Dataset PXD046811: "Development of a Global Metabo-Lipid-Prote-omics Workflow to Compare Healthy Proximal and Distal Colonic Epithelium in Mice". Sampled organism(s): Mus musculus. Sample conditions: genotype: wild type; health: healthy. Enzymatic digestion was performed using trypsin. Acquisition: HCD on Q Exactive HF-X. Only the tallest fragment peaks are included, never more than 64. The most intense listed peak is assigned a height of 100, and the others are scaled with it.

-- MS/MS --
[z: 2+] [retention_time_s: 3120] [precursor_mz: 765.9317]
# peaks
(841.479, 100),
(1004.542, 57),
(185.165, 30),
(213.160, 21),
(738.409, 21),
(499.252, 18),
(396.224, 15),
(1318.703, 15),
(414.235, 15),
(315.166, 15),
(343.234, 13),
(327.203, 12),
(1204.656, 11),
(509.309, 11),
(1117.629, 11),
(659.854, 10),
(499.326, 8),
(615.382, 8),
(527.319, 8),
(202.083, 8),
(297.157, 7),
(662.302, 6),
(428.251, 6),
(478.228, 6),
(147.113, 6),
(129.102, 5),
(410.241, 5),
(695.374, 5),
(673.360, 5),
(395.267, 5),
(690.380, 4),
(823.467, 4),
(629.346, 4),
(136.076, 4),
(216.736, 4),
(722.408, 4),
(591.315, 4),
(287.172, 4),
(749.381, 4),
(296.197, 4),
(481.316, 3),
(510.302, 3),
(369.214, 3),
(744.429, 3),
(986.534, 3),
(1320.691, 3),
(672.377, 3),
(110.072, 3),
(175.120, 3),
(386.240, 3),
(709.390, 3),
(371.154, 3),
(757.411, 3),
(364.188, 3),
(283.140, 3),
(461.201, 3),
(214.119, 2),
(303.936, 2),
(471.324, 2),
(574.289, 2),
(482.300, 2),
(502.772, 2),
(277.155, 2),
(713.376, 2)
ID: LVNSLYPEGSKPVK
Chance of being right: 99%
Mods: none
Calculated mass: 1529.8453 Da
Precursor mass error: +2.3 ppm
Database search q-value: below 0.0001
Taxon: Mus musculus
Observed mass: 1529.849 Da
Fragment assignments: 147.11 y1+ | 343.23 y3+ | 615.38 y6+ | 744.43 y7+ | 841.48 y8+ | 1004.54 y9+ | 502.77 y9++ | 1117.63 y10+ | 1204.66 y11+ | 1318.70 y12+ | 659.85 y12++ | 709.39 y13++ | 213.16 b2+ | 327.20 b3+ | 414.24 b4+ | 527.32 b5+ | 690.38 b6+ | 129.10 y1-H2O+ | 823.47 y8-H2O+ | 986.53 y9-H2O+ | 396.22 b4-H2O+ | 509.31 b5-H2O+ | 672.38 b6-H2O+ | 673.36 b6-NH3+ | 185.17 a2+ | 386.24 a4+ | 499.33 a5+ | 757.41 parent-NH3++ | 202.08 int NS | 214.12 int VN | 277.16 int LY | 297.16 int NSL-H2O | 315.17 int NSL | 364.19 int SLY | 371.15 int PEGS | 478.23 int NSLY | 499.25 int PEGSK | 136.08 Imm-Y